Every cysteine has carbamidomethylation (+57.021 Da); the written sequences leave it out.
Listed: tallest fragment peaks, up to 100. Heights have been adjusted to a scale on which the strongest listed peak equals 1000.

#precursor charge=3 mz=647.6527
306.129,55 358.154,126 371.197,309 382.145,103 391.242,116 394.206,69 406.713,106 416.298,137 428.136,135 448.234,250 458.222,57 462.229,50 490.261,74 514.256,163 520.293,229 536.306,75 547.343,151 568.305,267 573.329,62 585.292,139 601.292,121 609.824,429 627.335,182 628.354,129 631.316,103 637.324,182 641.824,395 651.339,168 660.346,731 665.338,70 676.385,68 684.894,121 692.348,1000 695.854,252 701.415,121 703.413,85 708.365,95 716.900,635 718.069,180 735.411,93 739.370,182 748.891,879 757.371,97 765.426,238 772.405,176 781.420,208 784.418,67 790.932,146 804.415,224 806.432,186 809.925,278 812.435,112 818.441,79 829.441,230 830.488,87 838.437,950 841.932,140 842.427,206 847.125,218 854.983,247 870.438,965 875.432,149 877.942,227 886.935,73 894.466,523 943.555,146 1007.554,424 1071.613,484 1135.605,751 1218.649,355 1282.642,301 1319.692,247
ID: SNGGELTM(ox)GAIEKM(ox)ELTK
Confidence: 0.99
Calculated mass: 1939.9231 Da
Bonds covered: 10 of 17
Fragment annotation:
ion	m/z
b(5)-NH3	428.136
y(10)-CH4SO++	536.306
y(10)++	568.305
y(5)-CH4SO	573.329
y(11)-CH4SO++	609.824
y(5)	637.324
y(11)++	641.824
y(12)-CH4SO++	660.346
y(12)++	692.348
y(13)++	748.891
y(6)	765.426
y(14)-H2O++	804.415
y(15)-CH4SO++	809.925
y(16)-CH4SO++	838.437
y(15)++	841.932
y(15)++ 13C	842.427
y(16)++	870.438
y(7)	894.466
y(8)-CH4SO	943.555
y(8)	1007.554
y(10)-CH4SO	1071.613
y(10)	1135.605
y(11)-CH4SO	1218.649
y(11)	1282.642
y(12)-CH4SO	1319.692

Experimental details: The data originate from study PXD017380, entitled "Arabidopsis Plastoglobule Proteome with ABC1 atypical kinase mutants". Sample species: Arabidopsis thaliana. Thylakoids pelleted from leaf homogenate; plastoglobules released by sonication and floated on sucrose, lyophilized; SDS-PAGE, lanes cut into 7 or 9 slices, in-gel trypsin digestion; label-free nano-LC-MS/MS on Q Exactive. The sample: strain: Col-0; time: 2.5 weeks growth; medium: soil, 16 hour photoperiod. Enzyme used for proteolysis: trypsin. Acquisition was done on Q Exactive.